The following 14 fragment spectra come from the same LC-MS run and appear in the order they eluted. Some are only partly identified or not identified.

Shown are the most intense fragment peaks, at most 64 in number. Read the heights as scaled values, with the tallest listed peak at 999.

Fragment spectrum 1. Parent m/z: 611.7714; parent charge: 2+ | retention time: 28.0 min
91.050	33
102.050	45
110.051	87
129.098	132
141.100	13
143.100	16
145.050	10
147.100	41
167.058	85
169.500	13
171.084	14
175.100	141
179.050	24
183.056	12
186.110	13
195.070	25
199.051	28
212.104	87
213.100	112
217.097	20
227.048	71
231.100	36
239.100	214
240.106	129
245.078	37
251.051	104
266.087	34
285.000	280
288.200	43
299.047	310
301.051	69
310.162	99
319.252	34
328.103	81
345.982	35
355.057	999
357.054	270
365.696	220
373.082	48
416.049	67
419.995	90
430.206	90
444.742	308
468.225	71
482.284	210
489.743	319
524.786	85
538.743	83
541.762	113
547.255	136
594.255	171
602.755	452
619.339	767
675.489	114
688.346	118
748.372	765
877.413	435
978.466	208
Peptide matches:
1) EDTEEHH[Carbamidomethyl]LR - likely
Assignments:
mz,ion
619.339,y4
748.372,y5
602.755,prec-H2O++
877.413,y6
489.743,y7++
365.696,y5-H2O++
482.284,y3
978.466,y7
547.255,y8++
430.206,y6-H2O++
538.743,y8-NH3++
288.200,y2
245.078,b2

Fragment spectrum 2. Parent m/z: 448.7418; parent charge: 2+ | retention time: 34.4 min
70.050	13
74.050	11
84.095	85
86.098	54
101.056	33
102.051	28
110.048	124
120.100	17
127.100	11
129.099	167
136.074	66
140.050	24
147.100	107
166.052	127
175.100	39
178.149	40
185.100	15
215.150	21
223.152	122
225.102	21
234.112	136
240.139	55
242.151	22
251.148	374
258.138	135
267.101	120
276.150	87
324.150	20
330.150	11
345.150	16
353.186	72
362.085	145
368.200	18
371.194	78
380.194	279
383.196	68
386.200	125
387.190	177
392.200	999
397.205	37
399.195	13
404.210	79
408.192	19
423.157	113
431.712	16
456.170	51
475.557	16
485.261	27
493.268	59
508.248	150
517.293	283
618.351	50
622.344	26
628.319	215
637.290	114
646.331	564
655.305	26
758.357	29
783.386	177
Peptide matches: none found

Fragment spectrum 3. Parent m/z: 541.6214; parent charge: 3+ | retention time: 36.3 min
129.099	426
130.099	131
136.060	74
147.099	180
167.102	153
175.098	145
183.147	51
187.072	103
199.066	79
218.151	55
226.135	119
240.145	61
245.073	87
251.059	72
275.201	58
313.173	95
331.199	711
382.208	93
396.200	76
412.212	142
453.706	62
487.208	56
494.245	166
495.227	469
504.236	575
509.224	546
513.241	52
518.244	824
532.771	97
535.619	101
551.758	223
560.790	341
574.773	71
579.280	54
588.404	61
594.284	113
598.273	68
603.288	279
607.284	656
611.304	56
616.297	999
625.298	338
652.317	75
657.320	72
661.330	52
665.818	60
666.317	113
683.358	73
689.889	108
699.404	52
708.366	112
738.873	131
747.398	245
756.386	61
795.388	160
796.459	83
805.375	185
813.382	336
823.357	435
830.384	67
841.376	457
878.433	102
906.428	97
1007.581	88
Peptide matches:
1) EDSQRPGAH[Carbamidomethyl]LTVKK - very likely
Monoisotopic mass: 1621.8536 Da
Precursor mass error: -6.9 ppm
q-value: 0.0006
Assignments:
mz,ion
616.297,b11-H2O++
509.224,b9-H2O++
841.376,b8
823.357,b8-H2O
625.298,b11++
813.382,a8
747.398,y13++
738.873,b13++
666.317,b12-NH3++
689.889,y12++
535.619,prec-H2O+++
1007.581,y9
245.073,b2
574.773,b10++
588.404,y5
665.818,b12-H2O++
275.201,y2

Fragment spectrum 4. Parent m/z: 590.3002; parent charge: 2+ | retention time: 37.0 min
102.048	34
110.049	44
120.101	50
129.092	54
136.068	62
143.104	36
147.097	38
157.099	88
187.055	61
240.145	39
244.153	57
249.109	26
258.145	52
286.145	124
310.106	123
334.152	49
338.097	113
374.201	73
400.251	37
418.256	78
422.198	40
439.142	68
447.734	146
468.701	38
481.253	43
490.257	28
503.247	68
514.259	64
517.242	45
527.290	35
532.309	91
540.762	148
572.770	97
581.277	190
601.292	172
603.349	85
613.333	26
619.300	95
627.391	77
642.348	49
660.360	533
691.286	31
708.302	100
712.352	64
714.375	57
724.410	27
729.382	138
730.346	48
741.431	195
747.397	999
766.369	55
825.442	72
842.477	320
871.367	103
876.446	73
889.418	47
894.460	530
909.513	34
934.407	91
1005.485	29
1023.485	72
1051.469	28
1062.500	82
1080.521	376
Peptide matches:
1) VGEFSGANK[Methyl]EK - very likely
Monoisotopic mass: 1178.5932 Da
Precursor mass error: -6.2 ppm
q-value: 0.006
Source protein: Thioredoxin (TXN, P10599)
Assignments:
mz,ion
747.397,y7
660.360,y6
894.460,y8
1080.521,y10
540.762,y10++
447.734,y8++
729.382,y7-H2O
286.145,b3
532.309,y4
157.099,b2
603.349,y5
1062.500,y10-H2O
418.256,y3
876.446,y8-H2O
374.201,y7++
1023.485,y9
503.247,y9-H2O++
258.145,a3
642.348,y6-H2O
517.242,b10++
400.251,y3-H2O
1005.485,y9-H2O

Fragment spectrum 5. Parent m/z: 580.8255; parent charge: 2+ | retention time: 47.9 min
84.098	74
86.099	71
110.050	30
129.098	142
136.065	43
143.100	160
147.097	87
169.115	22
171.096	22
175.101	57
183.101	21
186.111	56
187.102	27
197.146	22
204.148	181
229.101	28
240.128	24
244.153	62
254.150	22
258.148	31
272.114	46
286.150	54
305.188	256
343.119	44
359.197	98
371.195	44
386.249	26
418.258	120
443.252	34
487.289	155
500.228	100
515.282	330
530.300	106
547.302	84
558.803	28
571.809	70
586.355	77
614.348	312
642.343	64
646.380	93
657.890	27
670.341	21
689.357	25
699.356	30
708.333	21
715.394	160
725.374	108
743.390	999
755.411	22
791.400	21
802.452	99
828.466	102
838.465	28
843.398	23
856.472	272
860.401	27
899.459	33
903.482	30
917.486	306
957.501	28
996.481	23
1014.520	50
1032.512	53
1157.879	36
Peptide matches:
1) TK[Methyl]DGVVEITGK - very likely
Monoisotopic mass: 1159.6449 Da
Precursor mass error: -7.2 ppm
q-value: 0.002
Source protein: Heat shock protein beta-1 (HSPB1, P04792)
Assignments:
mz,ion
743.390,b7
515.282,b5
614.348,b6
917.486,y9
856.472,b8
715.394,a7
487.289,a5
418.258,y4
725.374,b7-H2O
530.300,y10++
802.452,y8
359.197,b3
646.380,y6
547.302,y5
586.355,a6
258.148,b5++
957.501,b9
838.465,b8-H2O

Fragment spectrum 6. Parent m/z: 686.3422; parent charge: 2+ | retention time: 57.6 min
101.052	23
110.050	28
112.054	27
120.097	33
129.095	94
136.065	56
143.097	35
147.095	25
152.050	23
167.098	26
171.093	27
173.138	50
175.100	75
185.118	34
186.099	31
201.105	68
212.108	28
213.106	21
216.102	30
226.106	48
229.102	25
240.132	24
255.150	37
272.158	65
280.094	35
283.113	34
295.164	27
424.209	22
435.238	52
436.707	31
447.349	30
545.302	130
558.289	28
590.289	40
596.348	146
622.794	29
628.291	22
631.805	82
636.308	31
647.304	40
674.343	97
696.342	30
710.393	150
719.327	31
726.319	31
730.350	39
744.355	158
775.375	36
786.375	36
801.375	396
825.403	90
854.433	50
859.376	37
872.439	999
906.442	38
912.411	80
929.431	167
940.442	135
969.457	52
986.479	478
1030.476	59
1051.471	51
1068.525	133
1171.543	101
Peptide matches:
1) SLGQNPTEAE[Carbamidomethyl]LR - long shot
Assignments:
mz,ion
872.439,y7
986.479,y8
545.302,y4
674.343,y5
969.457,y8-NH3
854.433,y7-H2O
240.132,b3-H2O

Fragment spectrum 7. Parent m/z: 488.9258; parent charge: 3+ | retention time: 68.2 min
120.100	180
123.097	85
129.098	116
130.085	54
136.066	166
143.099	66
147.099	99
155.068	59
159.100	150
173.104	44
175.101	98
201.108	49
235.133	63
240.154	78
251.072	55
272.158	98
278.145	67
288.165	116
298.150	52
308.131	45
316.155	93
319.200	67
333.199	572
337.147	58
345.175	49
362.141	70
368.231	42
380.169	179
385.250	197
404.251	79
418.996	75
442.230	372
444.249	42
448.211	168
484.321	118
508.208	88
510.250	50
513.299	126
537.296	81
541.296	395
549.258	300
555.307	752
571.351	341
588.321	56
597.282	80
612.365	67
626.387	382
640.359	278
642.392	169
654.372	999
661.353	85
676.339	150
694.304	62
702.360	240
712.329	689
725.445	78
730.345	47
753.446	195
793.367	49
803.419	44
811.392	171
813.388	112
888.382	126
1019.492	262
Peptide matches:
1) IPK[Methyl]SDVVYTDWK - likely
2) IPKSD[Methyl]VVYTDWK - long shot
Same sequence; the site is what is uncertain.
Source protein: Alpha-1-acid glycoprotein 1 (ORM1, P02763)
Assignments, assuming the first:
mz,ion
654.372,b6
555.307,b5
712.329,y5
549.258,y4
640.359,int. PK[Methyl]SDVV
753.446,b7
811.392,y6
448.211,y3
676.339,y11++
537.296,b5-H2O
725.445,a7
694.304,y5-H2O
130.085,y1-NH3
793.367,y6-H2O
345.175,int. K[Methyl]SD

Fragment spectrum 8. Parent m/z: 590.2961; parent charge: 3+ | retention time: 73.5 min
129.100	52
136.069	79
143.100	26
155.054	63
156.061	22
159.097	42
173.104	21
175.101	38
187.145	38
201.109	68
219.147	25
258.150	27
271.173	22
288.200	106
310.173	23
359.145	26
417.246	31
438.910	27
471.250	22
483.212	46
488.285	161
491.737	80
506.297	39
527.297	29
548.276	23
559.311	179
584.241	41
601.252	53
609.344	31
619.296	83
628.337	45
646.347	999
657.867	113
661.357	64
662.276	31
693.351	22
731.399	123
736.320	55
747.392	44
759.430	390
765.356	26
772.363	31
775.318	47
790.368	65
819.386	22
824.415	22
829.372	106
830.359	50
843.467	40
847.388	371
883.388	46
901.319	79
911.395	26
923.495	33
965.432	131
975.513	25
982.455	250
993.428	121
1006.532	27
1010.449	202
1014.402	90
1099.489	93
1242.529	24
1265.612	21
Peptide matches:
1) VFDK[Methyl]DGNGYISAAELR - likely
2) VFD[Methyl]KDGNGYISAAELR - long shot
Same sequence; the site is what is uncertain.
Source protein: Calmodulin-1 (CALM1, P0DP23)
Assignments, assuming the first:
mz,ion
646.347,y6
759.430,y7
847.388,b8
982.455,a9
1010.449,b9
559.311,y5
488.285,y4
993.428,b9-NH3
829.372,b8-H2O
288.200,y2
619.296,b5
790.368,b7
830.359,b8-NH3
628.337,y6-H2O
417.246,y3
772.363,b7-H2O
219.147,a2
471.250,y4-NH3
271.173,y2-NH3
1265.612,y12

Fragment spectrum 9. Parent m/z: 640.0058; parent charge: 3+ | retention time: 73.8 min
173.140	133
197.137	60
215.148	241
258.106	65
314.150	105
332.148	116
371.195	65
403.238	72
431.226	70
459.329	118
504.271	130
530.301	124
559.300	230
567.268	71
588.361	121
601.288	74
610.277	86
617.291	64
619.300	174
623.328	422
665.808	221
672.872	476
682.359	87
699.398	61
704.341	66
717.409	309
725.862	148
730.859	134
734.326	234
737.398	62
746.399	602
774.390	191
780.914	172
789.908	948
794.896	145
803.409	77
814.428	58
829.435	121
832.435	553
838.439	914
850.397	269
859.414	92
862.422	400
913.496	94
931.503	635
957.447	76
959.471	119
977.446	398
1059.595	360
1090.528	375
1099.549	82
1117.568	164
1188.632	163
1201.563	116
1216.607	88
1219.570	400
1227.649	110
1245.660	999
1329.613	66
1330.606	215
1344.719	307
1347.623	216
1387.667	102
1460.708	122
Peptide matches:
1) ELPSFVGEKVDEEGLK[Methyl]K - likely
2) ELPSFVGEKVDEEGLKK[Methyl] - long shot
Same sequence; the site is what is uncertain.
Source protein: Protein S100-A2 (S100A2, P29034)
Assignments, assuming the first:
mz,ion
1245.660,y11
789.908,y14++
838.439,y15++
931.503,y8
746.399,y13++
832.435,y7
672.872,y12++
623.328,y11++
1059.595,y9
717.409,y6
1344.719,y12
559.300,y15+++
780.914,y14-H2O++
1188.632,y10
530.301,y9++
829.435,y15-H2O++
588.361,y5
459.329,y4
1227.649,y11-H2O
913.496,y8-H2O
859.414,b8
431.226,int. PSFV
617.291,int. PSFVGE
737.398,y13-H2O++
699.398,y6-H2O
814.428,y7-H2O

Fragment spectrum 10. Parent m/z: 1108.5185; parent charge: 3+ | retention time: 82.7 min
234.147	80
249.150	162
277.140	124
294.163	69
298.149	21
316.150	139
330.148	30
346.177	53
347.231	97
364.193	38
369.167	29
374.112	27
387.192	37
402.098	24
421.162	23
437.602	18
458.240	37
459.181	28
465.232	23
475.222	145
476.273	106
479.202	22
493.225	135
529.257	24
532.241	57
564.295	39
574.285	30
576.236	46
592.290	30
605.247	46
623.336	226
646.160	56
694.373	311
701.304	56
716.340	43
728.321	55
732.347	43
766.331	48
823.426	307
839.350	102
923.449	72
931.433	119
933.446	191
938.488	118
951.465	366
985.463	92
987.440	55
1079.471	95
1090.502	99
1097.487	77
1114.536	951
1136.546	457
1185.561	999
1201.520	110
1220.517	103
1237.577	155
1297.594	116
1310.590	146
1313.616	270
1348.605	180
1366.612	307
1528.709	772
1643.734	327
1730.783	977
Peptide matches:
1) YLSEVASGDNKQTTVSN[Deamidated]SQQAYQEAFEISK - very likely
Monoisotopic mass: 3322.5477 Da
Precursor mass error: -4.2 ppm
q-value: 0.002
Source protein: 14-3-3 protein beta/alpha (YWHAB, P31946)
Assignments:
mz,ion
1185.561,y10
1730.783,y15
1114.536,y9
1528.709,y13
951.465,y8
1643.734,y14
694.373,y6
1366.612,y25++
823.426,y7
1313.616,y11
623.336,y5
933.446,y8-H2O
475.222,b4-H2O
316.150,int. SEV
493.225,b4
476.273,y4
347.231,y3
234.147,y2
1097.487,y9-NH3
346.177,b3-H2O
732.347,b7-H2O
564.295,a5
364.193,b3
592.290,b5
574.285,b5-H2O
459.181,int. N[Deamidated]SQQ
465.232,a4

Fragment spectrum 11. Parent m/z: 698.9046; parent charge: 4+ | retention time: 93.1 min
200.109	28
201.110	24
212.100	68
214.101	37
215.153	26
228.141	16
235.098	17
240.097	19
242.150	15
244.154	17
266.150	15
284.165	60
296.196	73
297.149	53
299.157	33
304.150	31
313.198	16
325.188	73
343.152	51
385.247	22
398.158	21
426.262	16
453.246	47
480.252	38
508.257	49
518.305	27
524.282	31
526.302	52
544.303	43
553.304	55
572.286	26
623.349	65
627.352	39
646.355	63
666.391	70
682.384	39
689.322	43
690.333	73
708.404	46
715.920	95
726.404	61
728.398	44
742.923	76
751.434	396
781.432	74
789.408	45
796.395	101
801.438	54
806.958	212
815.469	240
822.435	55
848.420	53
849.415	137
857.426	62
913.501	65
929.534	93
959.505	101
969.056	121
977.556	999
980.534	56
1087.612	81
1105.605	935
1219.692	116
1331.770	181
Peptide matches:
1) VTIAQGGVLPNIQAVLLPK[Methyl]KTESHHK - long shot
2) VTIAQGGVLPNIQAVLLPKK[Methyl]TESHHK - long shot
Same sequence; the site is what is uncertain.
Assignments, assuming the first:
mz,ion
977.556,y17++
1105.605,y9
751.434,y13++
815.469,y14++
806.958,y14-NH3++
1331.770,y11
849.415,y7-NH3
969.056,y17-NH3++
715.920,y12++
742.923,y13-NH3++
296.196,b3-H2O
666.391,y11++
212.100,int. PN
623.349,int. PNIQAV
726.404,b8
284.165,y2
553.304,y9++
848.420,y7-H2O
508.257,y4
708.404,b8-H2O
544.303,y9-H2O++
524.282,int. PNIQA
385.247,b4
242.150,int. IQ

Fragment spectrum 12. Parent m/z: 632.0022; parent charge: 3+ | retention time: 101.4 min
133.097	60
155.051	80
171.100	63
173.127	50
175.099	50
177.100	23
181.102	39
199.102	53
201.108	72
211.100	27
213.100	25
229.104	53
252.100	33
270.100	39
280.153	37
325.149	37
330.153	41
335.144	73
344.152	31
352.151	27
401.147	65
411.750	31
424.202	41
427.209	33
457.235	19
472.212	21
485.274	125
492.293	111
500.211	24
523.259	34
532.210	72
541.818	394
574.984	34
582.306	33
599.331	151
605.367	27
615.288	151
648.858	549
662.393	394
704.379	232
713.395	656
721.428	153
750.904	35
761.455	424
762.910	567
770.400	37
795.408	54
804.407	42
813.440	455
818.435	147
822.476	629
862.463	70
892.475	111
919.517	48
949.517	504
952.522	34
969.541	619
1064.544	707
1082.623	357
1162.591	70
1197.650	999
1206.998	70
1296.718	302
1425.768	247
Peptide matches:
1) GNPTVEVDLFTSK[Methyl]GLFR - very likely
Monoisotopic mass: 1892.9996 Da
Precursor mass error: -7.8 ppm
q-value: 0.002
Source protein: Alpha-enolase (ENO1, P06733)
Assignments:
mz,ion
1197.650,y10
822.476,y7
969.541,y8
762.910,y13++
648.858,y11++
813.440,y14++
541.818,y9++
1082.623,y9
1296.718,y11
1425.768,y12
704.379,y12-H2O++
721.428,y6
599.331,y10++
485.274,y8++
492.293,y4
574.984,y15+++
952.522,y8-NH3
252.100,b3-NH3

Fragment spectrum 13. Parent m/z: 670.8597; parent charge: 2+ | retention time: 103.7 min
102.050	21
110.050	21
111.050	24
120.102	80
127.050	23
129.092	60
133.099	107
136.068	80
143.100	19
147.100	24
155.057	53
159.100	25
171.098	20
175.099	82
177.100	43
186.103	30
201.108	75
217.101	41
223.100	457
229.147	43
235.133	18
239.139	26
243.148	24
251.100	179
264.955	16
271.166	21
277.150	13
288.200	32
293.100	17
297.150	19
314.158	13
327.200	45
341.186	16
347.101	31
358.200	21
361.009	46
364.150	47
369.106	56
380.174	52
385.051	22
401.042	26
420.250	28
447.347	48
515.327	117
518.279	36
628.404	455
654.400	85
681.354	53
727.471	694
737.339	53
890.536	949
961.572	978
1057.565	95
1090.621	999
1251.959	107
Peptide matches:
1) SYEAYVLNIVR[Methyl] - very likely
Monoisotopic mass: 1339.7136 Da
Precursor mass error: -6.5 ppm
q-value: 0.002
Source protein: Sodium/potassium-transporting ATPase subunit beta-1 (ATP1B1, P05026)
Assignments:
mz,ion
1090.621,y9
961.572,y8
890.536,y7
727.471,y6
628.404,y5
251.100,b2
515.327,y4
327.200,int. VLN
288.200,y2

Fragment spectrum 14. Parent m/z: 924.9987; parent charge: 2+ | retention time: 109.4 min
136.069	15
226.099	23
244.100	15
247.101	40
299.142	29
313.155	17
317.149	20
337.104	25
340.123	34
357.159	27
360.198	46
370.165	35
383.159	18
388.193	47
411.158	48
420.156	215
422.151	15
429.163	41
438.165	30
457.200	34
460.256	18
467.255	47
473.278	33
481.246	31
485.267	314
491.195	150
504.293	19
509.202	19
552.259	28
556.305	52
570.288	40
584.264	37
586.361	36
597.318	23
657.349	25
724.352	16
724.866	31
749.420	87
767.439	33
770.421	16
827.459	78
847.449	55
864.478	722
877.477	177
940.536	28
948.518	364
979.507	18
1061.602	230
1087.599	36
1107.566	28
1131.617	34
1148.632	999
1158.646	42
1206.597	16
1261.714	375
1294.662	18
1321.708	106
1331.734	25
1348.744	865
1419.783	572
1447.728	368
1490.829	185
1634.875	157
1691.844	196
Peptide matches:
1) ITGSAASISLAQYLINAR - very likely
Monoisotopic mass: 1848.0105 Da
Precursor mass error: -15.0 ppm
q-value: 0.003
Source protein: Poly(rC)-binding protein 1 (PCBP1, Q15365)
Assignments:
mz,ion
1148.632,y10
1348.744,y12
1419.783,y13
1261.714,y11
948.518,y8
1061.602,y9
1490.829,y14
877.477,y7
1634.875,y16
749.420,y6
360.198,y3
570.288,b7-H2O
586.361,y5
473.278,y4

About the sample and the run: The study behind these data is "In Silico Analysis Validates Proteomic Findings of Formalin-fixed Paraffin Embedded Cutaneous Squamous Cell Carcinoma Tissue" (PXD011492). The sample derives from Homo sapiens. Experimental condition: material: skin tissue, formalin-fixed paraffin-embedded, laser-capture microdissected; clinical group: cutaneous squamous cell carcinoma tumor. The peptides come from proteins digested with trypsin. The mass spectrometer used for acquisition was LTQ Orbitrap.